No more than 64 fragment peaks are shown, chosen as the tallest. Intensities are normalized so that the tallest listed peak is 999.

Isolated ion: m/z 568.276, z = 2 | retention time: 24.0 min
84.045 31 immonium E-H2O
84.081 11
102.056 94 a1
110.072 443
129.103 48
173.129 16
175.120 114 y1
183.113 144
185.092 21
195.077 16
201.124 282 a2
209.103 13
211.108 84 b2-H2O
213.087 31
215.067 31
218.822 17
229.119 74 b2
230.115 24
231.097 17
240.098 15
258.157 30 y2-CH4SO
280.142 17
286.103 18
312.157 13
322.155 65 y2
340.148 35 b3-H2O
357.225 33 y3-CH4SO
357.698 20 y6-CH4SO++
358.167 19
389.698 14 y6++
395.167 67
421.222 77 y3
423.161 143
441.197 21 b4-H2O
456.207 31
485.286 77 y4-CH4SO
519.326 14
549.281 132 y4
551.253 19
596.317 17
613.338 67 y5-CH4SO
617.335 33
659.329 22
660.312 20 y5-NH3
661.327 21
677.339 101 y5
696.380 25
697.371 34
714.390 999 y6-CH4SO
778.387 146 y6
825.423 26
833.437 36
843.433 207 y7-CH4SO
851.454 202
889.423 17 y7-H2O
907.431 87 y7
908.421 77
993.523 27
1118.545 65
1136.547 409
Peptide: EVETQQVM(ox)R [almost certain]
Backbone bonds with an ion: 7 of 8
Protein match: 5-azacytidine-induced protein 2 (AZI2, Q9H6S1)
Location: 141-149
Residues the ladder does not order: E1-V2

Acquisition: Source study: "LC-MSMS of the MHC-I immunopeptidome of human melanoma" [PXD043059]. The origin of the sample is Homo sapiens. Protease treatment was omitted before the peptides were measured. Measurements were performed with orbitrap as the instrument.